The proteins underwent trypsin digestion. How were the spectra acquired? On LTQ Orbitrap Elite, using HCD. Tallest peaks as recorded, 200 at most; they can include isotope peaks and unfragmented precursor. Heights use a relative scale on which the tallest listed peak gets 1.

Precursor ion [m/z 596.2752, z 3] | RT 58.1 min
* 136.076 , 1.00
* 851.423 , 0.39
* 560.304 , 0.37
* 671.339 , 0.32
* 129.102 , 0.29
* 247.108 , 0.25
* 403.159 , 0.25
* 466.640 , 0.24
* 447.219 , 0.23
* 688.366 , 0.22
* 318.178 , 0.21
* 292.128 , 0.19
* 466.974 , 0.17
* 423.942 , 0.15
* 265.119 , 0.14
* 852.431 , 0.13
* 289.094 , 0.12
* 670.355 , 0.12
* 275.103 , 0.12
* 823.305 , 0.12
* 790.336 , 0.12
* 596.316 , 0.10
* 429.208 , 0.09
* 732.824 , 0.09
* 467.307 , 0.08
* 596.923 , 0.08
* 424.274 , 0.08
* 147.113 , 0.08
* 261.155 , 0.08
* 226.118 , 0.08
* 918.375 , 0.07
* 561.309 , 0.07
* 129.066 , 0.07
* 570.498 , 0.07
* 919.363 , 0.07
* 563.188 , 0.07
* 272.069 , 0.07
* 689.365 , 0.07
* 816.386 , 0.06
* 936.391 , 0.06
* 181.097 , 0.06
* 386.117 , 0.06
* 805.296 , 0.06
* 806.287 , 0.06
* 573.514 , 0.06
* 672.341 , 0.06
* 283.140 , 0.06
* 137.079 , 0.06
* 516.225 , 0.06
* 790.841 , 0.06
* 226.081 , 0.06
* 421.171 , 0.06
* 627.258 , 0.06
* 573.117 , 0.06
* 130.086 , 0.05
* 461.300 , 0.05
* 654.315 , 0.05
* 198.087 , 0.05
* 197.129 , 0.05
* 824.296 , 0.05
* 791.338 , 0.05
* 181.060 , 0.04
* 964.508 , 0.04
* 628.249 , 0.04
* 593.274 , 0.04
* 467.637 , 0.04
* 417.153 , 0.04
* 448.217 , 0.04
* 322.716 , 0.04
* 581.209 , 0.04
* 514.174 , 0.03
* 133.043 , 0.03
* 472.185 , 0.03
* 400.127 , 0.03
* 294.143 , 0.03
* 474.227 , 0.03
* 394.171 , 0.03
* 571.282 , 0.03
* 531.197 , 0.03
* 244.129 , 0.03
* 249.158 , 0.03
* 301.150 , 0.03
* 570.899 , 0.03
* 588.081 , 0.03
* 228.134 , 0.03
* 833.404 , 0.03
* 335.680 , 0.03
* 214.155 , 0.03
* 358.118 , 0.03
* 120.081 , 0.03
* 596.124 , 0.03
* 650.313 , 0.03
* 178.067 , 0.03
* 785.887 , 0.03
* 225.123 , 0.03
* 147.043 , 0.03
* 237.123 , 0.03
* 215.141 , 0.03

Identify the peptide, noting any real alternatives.
EYQC[Carbamidomethyl]QNLYQLEGNK, probability 99%

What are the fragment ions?
ion	m/z
y1-H2O	129.10
y1-NH3	130.09
imm. C(cam)	133.04
imm. Y	136.08
imm. Y iso1	137.08
y1	147.11
int(NL)	228.13
y2-NH3	244.13
y2	261.16
a2	265.12
b2-H2O	275.10
int(QC[Carbamidomethyl])	289.09
int(YQ)	292.13
y3-NH3	301.15
y3	318.18
y6-H2O^2	335.68
b3-H2O	403.16
int(QC[Carbamidomethyl]Q)	417.15
b3	421.17
y4-H2O	429.21
y4	447.22
int(C[Carbamidomethyl]QNL)	516.23
int(QC[Carbamidomethyl]QN)	531.20
y5	560.30
y5 iso1	561.31
b4-H2O	563.19
b4	581.21
y6-H2O	670.36
y6-NH3	671.34
y6-NH3 iso1	672.34
y6	688.37
y6 iso1	689.37
b6-H2O	805.30
b6	823.31
y7-H2O	833.40
y7	851.42
y7 iso1	852.43
b7-H2O	918.38
b7-NH3	919.36
b7	936.39
y8	964.51